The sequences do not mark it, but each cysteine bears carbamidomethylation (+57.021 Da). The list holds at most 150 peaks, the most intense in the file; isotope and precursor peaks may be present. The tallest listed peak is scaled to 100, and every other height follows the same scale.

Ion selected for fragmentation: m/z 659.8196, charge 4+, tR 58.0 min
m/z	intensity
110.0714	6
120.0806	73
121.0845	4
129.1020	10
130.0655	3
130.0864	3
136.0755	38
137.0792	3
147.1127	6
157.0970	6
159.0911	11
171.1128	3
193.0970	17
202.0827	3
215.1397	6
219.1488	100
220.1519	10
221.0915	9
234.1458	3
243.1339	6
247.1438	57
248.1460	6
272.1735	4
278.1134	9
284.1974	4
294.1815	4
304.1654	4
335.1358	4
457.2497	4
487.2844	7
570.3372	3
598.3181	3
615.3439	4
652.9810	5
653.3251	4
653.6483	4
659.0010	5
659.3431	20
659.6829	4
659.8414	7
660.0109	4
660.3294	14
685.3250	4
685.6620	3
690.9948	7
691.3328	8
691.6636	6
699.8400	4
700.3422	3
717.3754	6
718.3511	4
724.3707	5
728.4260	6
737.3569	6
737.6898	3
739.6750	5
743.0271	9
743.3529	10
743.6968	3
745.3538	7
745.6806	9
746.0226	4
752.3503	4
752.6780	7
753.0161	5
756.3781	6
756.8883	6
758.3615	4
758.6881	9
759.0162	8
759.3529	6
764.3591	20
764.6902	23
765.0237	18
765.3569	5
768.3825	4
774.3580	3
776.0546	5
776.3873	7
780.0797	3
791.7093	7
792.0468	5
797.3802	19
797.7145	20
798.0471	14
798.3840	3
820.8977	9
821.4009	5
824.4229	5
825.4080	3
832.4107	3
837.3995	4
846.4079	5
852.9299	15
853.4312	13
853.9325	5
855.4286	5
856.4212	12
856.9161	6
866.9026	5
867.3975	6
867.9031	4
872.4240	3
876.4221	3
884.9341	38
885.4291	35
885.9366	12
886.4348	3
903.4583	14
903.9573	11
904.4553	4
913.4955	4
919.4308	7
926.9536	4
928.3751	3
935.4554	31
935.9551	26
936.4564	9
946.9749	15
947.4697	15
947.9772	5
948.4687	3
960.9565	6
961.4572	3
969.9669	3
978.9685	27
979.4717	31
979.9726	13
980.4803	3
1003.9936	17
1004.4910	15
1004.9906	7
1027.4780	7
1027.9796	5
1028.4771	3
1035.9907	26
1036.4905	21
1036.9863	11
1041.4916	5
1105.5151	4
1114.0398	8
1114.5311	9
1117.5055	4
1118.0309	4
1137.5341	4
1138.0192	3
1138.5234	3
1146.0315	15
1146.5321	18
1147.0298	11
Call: VFVGYNSTGAELRHWSDM[Oxidation]LANPR
ID confidence: 0.99
Mods: oxidation on M18
Calculated monoisotopic mass: 2635.2602 Da
Precursor error: -4.1 ppm
Matched intensity: 78%
Bond coverage: 19 of 22
Residues whose order the peaks leave open: R13-H14, A20-N21, P22-R23
Fragment matches: {"110.0714": "immonium H", "120.0806": "immonium F", "121.0845": "immonium F 13C", "129.1020": "int. VG-CO", "136.0755": "immonium Y", "137.0792": "immonium Y 13C", "157.0970": "int. VG", "159.0911": "immonium W", "193.0970": "int. GY-CO", "202.0827": "int. NS", "215.1397": "int. EL-CO", "219.1488": "a2", "220.1519": "a2 13C", "221.0915": "int. GY", "243.1339": "int. EL", "247.1438": "b2", "248.1460": "b2 13C", "272.1735": "y2", "278.1134": "int. YN", "304.1654": "int. FVG", "335.1358": "int. GYN", "457.2497": "y4", "570.3372": "y5", "652.9810": "y17^3+", "690.9948": "y18^3+", "691.3328": "y18^3+ 13C", "691.6636": "y18^3+ 13C2", "699.8400": "y11^2+", "700.3422": "y11^2+ 13C", "717.3754": "y6", "745.3538": "y19^3+", "756.3781": "y12^2+", "764.3591": "y20^3+", "764.6902": "y20^3+ 13C", "765.0237": "y20^3+ 13C2", "765.3569": "y20^3+ 13C3", "797.3802": "y21^3+", "797.7145": "y21^3+ 13C", "798.0471": "y21^3+ 13C2", "798.3840": "y21^3+ 13C3", "820.8977": "y13^2+", "821.4009": "y13^2+ 13C", "824.4229": "y14-CH4SO^2+", "832.4107": "y7", "846.4079": "y22^3+", "852.9299": "y15-CH4SO^2+", "853.4312": "y15-CH4SO^2+ 13C", "853.9325": "y15-CH4SO^2+ 13C2", "855.4286": "y8-CH4SO", "856.4212": "y14^2+", "856.9161": "y14^2+ 13C", "876.4221": "y15-NH3^2+", "884.9341": "y15^2+", "885.4291": "y15^2+ 13C", "885.9366": "y15^2+ 13C2", "886.4348": "y15^2+ 13C3", "903.4583": "y16-CH4SO^2+", "903.9573": "y16-CH4SO^2+ 13C", "904.4553": "y16-CH4SO^2+ 13C2", "919.4308": "y8", "926.9536": "y16-NH3^2+", "935.4554": "y16^2+", "935.9551": "y16^2+ 13C", "936.4564": "y16^2+ 13C2", "946.9749": "y17-CH4SO^2+", "947.4697": "y17-CH4SO^2+ 13C", "947.9772": "y17-CH4SO^2+ 13C2", "969.9669": "y17-H2O^2+", "978.9685": "y17^2+", "979.4717": "y17^2+ 13C", "979.9726": "y17^2+ 13C2", "980.4803": "y17^2+ 13C3", "1003.9936": "y18-CH4SO^2+", "1004.4910": "y18-CH4SO^2+ 13C", "1004.9906": "y18-CH4SO^2+ 13C2", "1027.4780": "y18-NH3^2+", "1027.9796": "y18-NH3^2+ 13C", "1028.4771": "y18-NH3^2+ 13C2", "1035.9907": "y18^2+", "1036.4905": "y18^2+ 13C", "1036.9863": "y18^2+ 13C2", "1105.5151": "y9", "1114.0398": "y20-CH4SO^2+", "1117.5055": "y19^2+", "1137.5341": "y20-NH3^2+", "1146.0315": "y20^2+", "1146.5321": "y20^2+ 13C", "1147.0298": "y20^2+ 13C2"}

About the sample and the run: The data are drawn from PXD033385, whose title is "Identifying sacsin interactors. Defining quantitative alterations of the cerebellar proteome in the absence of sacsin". The study's record names Homo sapiens and Mus musculus. Sample details: strain: C57BL/6; material: cerebellum; genotype: wild type; extract: whole tissue lysate (8 M urea); method: Orbitrap Exploris 480. Peptides were produced with trypsin as the protease. Fragment ions were generated by HCD.